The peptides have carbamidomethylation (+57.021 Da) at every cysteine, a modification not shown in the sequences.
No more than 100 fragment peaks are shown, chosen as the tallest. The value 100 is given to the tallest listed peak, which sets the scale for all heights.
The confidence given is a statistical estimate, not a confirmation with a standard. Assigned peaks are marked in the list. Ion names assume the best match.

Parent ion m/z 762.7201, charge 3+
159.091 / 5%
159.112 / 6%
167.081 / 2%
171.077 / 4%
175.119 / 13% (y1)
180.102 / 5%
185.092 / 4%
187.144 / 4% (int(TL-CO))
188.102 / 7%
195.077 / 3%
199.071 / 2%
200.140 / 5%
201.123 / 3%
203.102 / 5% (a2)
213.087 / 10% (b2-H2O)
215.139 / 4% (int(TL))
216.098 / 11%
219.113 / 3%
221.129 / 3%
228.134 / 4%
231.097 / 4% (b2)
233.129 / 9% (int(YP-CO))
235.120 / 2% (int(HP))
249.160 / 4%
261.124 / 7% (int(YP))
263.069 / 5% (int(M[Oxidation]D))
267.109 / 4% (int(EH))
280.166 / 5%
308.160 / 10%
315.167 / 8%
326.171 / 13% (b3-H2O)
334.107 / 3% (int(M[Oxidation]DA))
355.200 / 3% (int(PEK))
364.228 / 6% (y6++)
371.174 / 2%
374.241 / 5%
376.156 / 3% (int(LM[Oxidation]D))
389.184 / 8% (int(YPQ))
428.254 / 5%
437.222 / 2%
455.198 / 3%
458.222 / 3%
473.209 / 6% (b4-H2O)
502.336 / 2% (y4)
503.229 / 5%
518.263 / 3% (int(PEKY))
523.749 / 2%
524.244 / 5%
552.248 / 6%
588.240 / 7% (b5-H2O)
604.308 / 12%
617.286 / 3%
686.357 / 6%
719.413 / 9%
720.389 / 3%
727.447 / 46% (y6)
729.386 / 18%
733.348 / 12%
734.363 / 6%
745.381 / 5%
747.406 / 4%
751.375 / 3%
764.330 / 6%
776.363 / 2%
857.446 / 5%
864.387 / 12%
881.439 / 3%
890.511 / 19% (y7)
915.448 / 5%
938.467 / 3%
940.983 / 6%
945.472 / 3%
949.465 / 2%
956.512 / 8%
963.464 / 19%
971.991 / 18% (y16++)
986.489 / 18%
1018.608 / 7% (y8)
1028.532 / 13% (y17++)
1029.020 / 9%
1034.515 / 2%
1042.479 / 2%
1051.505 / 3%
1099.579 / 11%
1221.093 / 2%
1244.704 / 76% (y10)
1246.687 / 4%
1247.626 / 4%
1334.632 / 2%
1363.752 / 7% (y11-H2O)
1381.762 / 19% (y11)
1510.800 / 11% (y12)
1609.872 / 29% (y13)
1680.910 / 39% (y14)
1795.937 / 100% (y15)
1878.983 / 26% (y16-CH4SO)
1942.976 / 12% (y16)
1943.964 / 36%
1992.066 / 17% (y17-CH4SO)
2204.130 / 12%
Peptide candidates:
1. ETLM[Oxidation]DAVEHPEKYPQLTIR | 99%
Mods: oxidation on M4; Formula: C100H160N26O33S; Calculated mass: 2285.1362 Da; Intensity explained: 59%; Measured neutral mass: 2285.138 Da

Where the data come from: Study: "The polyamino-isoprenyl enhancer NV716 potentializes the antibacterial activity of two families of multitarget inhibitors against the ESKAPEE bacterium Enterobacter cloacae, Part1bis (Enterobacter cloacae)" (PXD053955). Sampled organism(s): Enterobacter cloacae. Recorded for this sample: strain: ATCC 23355; material: cell lysate; extract: streptavidin enrichment of click-labelled proteins. Proteins were subjected to digestion with trypsin. Instrument | Q Exactive Plus. Peaks come from MaxQuant's processed lists, in which most multiply charged fragments are given as 1+.